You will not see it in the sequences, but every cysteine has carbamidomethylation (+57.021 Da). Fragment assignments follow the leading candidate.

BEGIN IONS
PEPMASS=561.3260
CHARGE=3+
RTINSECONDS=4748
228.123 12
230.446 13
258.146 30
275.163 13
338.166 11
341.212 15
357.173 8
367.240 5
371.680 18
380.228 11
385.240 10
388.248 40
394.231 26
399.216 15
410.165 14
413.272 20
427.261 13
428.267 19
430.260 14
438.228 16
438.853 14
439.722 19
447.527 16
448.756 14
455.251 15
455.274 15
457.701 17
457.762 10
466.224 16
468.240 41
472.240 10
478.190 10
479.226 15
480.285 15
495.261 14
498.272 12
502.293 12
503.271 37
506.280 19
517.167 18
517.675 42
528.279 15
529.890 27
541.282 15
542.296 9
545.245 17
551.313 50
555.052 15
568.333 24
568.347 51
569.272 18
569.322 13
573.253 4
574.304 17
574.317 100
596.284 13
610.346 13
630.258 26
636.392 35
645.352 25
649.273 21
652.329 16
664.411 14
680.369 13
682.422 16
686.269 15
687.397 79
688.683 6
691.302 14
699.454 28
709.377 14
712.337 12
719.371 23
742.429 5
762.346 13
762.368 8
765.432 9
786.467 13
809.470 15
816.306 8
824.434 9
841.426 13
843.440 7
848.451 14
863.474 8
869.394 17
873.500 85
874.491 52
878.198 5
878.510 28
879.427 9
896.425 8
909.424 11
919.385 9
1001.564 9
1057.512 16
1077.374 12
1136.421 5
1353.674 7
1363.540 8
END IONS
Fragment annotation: 388.248 y3 +LQK, 574.317 y5 +AD, 687.397 y6 +L, 786.467 y7 +V, 873.500 y8 +S, 1001.564 y9 +Q, 568.347 b5, 258.146 y2-NH3, 551.313 b5-NH3, 664.411 b6-NH3, 878.510 b8-H2O, 357.173 internal DLQ
Candidates:
1. LILNNLQSVLADLQK: near certain, 99%
Mods: none
Formula: C75H132N20O23
Calculated mass: 1680.9774 Da
Share of listed intensity explained: 27%
Bonds covered: 7 of 14
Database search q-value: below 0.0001
Observed mass: 1680.956 Da
Residues the ladder does not order: L1-N5, A11-D12, L13-K15

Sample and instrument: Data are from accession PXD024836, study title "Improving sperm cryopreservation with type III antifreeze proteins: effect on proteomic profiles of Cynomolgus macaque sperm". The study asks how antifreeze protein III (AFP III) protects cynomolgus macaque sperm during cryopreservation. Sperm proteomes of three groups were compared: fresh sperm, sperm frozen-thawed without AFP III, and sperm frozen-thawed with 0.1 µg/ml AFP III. Recorded for this sample: organism: Macaca fascicularis; material: sperm. The protein sample was treated with trypsin for digestion. Instrument for these spectra: timsTOF Pro.